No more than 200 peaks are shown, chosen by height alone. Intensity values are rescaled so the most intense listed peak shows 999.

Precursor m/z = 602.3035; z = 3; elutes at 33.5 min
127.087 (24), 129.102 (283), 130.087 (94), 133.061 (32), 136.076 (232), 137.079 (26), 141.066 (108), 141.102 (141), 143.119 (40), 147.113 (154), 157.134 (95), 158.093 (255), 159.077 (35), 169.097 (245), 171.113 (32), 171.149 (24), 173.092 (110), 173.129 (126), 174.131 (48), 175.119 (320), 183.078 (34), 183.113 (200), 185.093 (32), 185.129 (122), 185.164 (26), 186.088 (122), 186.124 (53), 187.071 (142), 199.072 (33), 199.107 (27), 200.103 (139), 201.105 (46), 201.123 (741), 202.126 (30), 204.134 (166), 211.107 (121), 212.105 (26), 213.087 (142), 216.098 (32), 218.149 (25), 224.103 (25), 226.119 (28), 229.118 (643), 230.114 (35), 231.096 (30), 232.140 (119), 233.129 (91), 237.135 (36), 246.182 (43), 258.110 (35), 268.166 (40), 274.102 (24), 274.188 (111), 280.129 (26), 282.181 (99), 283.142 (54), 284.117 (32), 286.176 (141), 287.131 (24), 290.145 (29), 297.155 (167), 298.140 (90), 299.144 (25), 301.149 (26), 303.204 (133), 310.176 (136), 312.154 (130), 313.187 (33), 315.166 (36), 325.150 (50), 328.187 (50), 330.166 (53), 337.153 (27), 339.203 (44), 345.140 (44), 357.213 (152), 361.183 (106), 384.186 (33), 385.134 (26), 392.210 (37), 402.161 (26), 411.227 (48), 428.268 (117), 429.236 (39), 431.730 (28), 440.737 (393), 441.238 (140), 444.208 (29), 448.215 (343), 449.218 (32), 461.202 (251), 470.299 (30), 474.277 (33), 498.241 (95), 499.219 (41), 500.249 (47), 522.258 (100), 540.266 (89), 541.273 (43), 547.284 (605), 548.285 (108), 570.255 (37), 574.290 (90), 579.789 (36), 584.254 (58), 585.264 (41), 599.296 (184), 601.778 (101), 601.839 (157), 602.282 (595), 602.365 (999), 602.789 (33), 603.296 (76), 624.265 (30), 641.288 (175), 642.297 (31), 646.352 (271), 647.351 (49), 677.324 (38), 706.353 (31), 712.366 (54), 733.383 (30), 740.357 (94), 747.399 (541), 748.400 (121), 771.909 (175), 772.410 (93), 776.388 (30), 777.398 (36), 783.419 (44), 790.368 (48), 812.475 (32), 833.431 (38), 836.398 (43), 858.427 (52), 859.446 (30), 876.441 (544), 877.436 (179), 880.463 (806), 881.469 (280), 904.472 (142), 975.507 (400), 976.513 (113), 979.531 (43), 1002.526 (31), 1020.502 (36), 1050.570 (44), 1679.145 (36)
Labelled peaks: 158.093 a2+, 175.119 y1+, 186.088 b2+, 283.142 b3+, 290.145 y2+, 337.153 b4-NH3+, 361.183 y3+, 392.210 y7++, 431.730 y8-H2O++, 440.737 y8++, 441.238 y8++ isotope, 498.241 y4+, 599.296 y5+, 712.366 y6+, 783.419 y7+, 880.463 y8+, 881.469 y8+ isotope, 979.531 y9+, 1050.570 y10+
Rank 1: NAPAQSDAAVPALTHADR, probability 0.99
Modifications: none | Molecular formula: C75H121N25O27 | Backbone bonds with an ion: 12 of 17 | Protein match: Non-ribosomal peptide synthetase/polyketide synthase (MXAN_3779, Q1D5W2) | Position in protein: 9748-9765 | Observed mass: 1803.889 Da
Probably co-isolated: EVVETVVSEGR [z=2] - 229.118 b2+, 232.140 y2+, 328.187 b3+, 448.215 y4+, 547.284 y5+, 646.352 y6+, 747.399 y7+, 876.441 y8+, 975.507 y9+

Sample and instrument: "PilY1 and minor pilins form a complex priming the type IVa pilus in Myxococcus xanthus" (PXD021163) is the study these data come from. The sample comes from Myxococcus xanthus DK 1622. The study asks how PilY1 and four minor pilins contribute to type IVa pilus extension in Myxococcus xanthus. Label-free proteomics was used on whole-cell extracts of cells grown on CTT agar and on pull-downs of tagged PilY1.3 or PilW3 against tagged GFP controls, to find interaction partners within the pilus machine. Recorded for this sample: strain: DK1622 derivative. Enzyme: trypsin. The instrument was Q Exactive.